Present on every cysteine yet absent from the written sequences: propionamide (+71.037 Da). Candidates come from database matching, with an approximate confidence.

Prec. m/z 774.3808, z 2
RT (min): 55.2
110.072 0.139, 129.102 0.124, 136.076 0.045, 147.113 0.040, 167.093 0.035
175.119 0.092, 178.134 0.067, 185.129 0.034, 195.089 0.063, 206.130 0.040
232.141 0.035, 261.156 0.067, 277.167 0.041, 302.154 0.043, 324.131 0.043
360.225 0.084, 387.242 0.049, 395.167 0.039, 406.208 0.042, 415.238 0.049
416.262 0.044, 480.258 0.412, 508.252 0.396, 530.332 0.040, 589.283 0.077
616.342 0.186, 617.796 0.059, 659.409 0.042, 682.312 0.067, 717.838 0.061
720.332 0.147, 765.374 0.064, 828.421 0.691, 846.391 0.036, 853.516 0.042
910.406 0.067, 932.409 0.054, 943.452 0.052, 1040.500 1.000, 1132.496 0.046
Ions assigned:
m/z 175.119: y1 +R
m/z 416.262: y3 +LQ
m/z 616.342: y5 +AE
m/z 828.421: y7 +PD
m/z 943.452: y8 +D
m/z 1040.500: y9 +P
m/z 589.283: y10(2+) +H
m/z 617.796: y11(2+) +G
m/z 682.312: y12(2+) +E
m/z 717.838: y13(2+) +A
m/z 185.129: b2 +LA
m/z 508.252: b5 +EGH
m/z 720.332: b7 +PD
m/z 932.409: b9 +PD
m/z 1132.496: b11 +AE
m/z 480.258: a5
m/z 765.374: p-18(2+)
m/z 167.093: internal-GH-28
m/z 195.089: internal-GH
m/z 324.131: internal-EGH
m/z 395.167: internal-AEGH
m/z 110.072: imm H
Match: LAEGHPDPDAELQR
P(correct): 0.99
PTMs: none | Molecular formula: C65H102N20O24 | Precursor error: +6.1 ppm | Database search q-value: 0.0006 | Protein's organism: Homo sapiens | Order taken from the database: P8-D9, A10-E11, L12-Q13

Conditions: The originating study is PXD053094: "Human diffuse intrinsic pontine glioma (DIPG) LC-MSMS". The biological material was derived from Homo sapiens. Conditions of this sample: material: anti-Flag immunoprecipitate from whole-cell lysate; extract: Flag affinity pull-down, SDS-PAGE gel bands. Protease for the digest: trypsin. Instrument used: Q Exactive HF. Fragmentation used: HCD.